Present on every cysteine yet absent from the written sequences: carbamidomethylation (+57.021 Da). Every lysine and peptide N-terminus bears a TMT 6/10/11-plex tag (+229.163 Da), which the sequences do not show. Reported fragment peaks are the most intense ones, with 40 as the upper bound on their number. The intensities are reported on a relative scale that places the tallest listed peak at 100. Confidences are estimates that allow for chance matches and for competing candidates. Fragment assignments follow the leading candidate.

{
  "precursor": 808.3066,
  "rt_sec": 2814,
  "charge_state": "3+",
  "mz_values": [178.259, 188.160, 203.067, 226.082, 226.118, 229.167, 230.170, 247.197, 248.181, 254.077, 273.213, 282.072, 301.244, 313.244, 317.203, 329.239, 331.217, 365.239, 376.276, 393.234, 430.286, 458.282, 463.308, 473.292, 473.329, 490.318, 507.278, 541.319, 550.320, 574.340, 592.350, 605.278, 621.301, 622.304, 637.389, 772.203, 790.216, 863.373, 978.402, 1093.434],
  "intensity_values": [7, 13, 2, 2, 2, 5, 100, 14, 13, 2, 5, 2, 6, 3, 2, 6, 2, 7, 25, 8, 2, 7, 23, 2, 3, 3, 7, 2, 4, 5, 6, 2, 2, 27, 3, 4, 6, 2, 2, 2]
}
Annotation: intact tag (230.170) | b3 (622.304) | y1 (376.276) | y2 (463.308) | b1 (393.234) | b2 (507.278) | a1 (365.239) | y3 (592.350) | y3-H2O (574.340) | b3-NH3 (605.278)
Suggested sequence: YNDWS(+79.97)DDDDDS(+79.97)NESK
Chance of being right: 90%
Calculated monoisotopic mass: 2421.8929 Da | Bond coverage: 6 of 14 | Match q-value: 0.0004 | Species: Homo sapiens | Precursor neutral mass: 2421.898 Da

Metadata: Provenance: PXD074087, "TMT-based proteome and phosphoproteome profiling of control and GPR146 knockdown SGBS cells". Source organism: Homo sapiens. The study asks how the orphan receptor GPR146 shapes protein abundance and phosphorylation signalling in human SGBS preadipocytes. Control and GPR146 knockdown cells (three replicates each) were multiplexed with TMT6plex and analysed as total proteome input and as TiO2-enriched phosphopeptides, each fractionated by high-pH reversed phase. The peptides result from digestion with trypsin. Acquired on Orbitrap Fusion Lumos with HCD.